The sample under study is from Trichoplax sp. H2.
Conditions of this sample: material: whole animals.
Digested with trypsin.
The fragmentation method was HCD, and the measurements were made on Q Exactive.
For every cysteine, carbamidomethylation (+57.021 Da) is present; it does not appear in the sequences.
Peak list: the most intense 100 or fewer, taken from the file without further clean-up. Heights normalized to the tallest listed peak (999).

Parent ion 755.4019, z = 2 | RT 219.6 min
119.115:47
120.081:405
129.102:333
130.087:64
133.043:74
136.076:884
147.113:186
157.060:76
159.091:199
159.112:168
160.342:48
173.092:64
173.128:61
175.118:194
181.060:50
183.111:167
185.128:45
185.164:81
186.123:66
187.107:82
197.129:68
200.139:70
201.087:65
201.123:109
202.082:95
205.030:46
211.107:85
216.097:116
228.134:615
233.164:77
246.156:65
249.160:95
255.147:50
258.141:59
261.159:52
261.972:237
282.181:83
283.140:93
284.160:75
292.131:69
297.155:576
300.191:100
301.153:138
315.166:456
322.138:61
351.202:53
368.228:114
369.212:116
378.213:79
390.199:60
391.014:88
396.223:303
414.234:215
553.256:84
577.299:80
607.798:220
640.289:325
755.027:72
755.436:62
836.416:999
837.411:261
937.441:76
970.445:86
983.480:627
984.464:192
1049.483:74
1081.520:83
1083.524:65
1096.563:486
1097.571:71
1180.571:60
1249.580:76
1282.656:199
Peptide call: LNSVIFPVSYNEK (near certain)
Modified residues: none
Monoisotopic mass: 1508.7875 Da
Error: +1.2 ppm
Explained intensity: 67%
Bonds covered: 9 of 12
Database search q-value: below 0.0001
Protein match: N-terminal methionine N(alpha)-acetyltransferase NatE (TRIADDRAFT_23961, B3RW80)
Matched peaks:
- 147.113: y1
- 390.199: y3
- 553.256: y4
- 640.289: y5
- 836.416: y7
- 983.480: y8
- 1096.563: y9
- 1282.656: y11
- 228.134: b2
- 315.166: b3
- 414.234: b4
- 129.102: y1-H2O
- 130.087: y1-NH3
- 258.141: y2-H2O
- 211.107: b2-NH3
- 297.155: b3-H2O
- 396.223: b4-H2O
- 200.139: a2
- 159.112: internal SV-CO
- 187.107: internal SV
- 197.129: internal PV
- 202.082: internal NS
- 233.164: internal IF-CO
- 261.159: internal IF
- 282.181: internal SVI-H2O
- 283.140: internal NSV-H2O
- 284.160: internal PVS
- 300.191: internal SVI
- 301.153: internal NSV
- 120.081: immonium F
- 136.076: immonium Y
- 1097.571: y9 13C